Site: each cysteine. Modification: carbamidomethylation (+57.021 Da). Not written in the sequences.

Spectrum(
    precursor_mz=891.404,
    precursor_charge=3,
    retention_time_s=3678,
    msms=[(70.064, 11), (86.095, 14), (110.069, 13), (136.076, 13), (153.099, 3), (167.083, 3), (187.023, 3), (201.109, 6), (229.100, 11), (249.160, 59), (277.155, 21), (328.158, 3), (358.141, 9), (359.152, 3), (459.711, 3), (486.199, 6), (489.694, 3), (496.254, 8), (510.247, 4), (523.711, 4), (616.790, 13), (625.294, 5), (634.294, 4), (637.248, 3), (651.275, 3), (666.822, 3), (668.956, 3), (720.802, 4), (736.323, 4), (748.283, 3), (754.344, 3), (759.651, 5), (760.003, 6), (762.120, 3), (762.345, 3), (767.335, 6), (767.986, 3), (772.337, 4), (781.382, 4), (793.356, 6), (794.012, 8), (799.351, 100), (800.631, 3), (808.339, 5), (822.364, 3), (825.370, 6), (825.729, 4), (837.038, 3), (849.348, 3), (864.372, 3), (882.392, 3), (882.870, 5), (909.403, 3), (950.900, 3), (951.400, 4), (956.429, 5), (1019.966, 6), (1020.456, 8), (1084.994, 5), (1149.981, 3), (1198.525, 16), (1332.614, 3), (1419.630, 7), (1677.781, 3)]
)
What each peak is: {"P immonium": 70.064, "L/I immonium": 86.095, "H immonium": 110.069, "Y immonium": 136.076, "int(PM)": 229.100, "a2": 249.160, "b2": 277.155, "y3": 328.158, "int(PME)": 358.141, "int(PMEQ)": 486.199, "y5": 496.254, "y10++": 510.247, "y6": 625.294, "b5": 634.294, "y13++": 666.822, "b6": 762.345, "y8": 781.382, "y22+++": 799.351, "y17++": 882.392, "b7": 909.403, "y19++": 1019.966, "y21++": 1149.981, "y22++": 1198.525, "y13": 1332.614, "y14": 1419.630}
Likeliest peptide: YIPMEQFDTQSTPDTHGVEPAHAT
Reliability: high
Next best: -
Bond coverage: 12 of 23
Source protein: Molybdopterin oxidoreductase (moz, I3R6P0)
Location: 413-436
Species: Haloferax mediterranei
Specificity: one end was not made by the enzyme
Residues the ladder does not order: Y1-I2, M4-E5, D8-Q10, T12-D14, T15-H16, G17-V18, P20-A21, H22-T24

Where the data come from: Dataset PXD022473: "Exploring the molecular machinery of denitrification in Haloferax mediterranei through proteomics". Organism(s): Haloferax mediterranei ATCC 33500. Sample conditions: strain: R-4 (ATCC 33500); material: membrane fraction (detergent micelles); genotype: wild type; treatment: anaerobic with 50 mM nitrate (denitrifying); time: 6 days anaerobic incubation; medium: 20% salt water with 0.5% yeast extract; extract: Triton X-100 solubilised membrane proteins; method: reversed-phase peptide LC, positive ESI QTOF, Auto MS/MS. The sample was digested using trypsin. The experiment used CID for fragmentation.